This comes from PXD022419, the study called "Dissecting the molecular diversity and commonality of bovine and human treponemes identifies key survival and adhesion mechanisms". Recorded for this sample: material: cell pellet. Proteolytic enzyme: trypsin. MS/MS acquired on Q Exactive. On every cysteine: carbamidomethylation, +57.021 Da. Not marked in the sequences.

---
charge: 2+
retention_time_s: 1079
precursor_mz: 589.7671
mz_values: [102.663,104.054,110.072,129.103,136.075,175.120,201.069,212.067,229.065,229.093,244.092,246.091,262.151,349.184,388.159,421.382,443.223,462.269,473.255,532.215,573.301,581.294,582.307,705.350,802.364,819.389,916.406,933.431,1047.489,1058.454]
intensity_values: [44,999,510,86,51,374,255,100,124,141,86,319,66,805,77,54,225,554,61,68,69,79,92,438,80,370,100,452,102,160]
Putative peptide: MNNNNEISSR, probability 0.99
Mods: none
Calculated mass: 1177.5146 Da
Matched intensity: 73%
Bonds covered: 8 of 9
Neutral mass: 1177.520 Da
Annotation: 175.120 -> y1+ | 262.151 -> y2+ | 349.184 -> y3+ | 462.269 -> y4+ | 705.350 -> y6+ | 819.389 -> y7+ | 933.431 -> y8+ | 1047.489 -> y9+ | 246.091 -> b2+ | 573.301 -> y5-H2O+ | 802.364 -> y7-NH3+ | 916.406 -> y8-NH3+ | 229.065 -> b2-NH3+ | 229.093 -> internal NN | 244.092 -> internal NE | 104.054 -> imm. M